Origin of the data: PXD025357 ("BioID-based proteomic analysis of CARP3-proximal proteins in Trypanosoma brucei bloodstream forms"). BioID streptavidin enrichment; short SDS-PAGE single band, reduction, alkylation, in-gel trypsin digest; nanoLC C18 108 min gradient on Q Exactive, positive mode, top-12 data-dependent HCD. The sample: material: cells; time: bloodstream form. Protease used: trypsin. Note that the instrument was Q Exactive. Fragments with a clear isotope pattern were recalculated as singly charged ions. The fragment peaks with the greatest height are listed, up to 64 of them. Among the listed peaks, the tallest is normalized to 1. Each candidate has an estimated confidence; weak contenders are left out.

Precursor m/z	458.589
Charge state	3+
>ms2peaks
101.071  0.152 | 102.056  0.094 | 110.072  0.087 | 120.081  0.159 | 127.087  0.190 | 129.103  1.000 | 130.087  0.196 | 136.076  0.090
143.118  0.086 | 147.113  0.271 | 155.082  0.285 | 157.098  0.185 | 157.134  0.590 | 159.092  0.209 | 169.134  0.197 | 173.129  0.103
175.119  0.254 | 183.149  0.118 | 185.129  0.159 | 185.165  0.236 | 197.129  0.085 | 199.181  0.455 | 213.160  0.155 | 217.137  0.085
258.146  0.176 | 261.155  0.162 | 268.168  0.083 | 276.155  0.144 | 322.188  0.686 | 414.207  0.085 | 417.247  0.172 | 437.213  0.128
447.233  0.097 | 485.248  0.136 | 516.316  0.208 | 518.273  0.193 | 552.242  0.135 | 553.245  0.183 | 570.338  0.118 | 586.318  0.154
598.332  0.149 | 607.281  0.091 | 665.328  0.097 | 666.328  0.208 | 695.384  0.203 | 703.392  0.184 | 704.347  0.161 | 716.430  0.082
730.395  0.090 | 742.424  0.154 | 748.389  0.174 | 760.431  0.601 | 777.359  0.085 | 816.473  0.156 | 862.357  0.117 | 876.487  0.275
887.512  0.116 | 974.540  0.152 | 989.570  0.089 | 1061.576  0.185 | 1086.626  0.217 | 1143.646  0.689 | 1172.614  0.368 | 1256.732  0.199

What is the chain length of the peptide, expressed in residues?
Residue count: 13.

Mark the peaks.
147.113 is y1; 261.155 is y3; 447.233 is y4; 518.273 is y5; 703.392 is y6; 816.473 is y7; 887.512 is y8; 974.540 is y9; 1061.576 is y10; 185.129 is b2; 129.103 is y1-H2O; 130.087 is y1-NH3; 1172.614 is y11-NH3; 586.318 is y11-H2O 2+; 157.134 is a2; 101.071 is immonium Q; 159.092 is immonium W

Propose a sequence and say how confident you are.
ALQSSAIK(+57.02)AWGGK (fairly confident, 90%)

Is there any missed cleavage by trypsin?
None.

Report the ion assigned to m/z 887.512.
Assignment for m/z 887.512: y8, i.e. the last 8 residues (AIKAWGGK), charge 1+.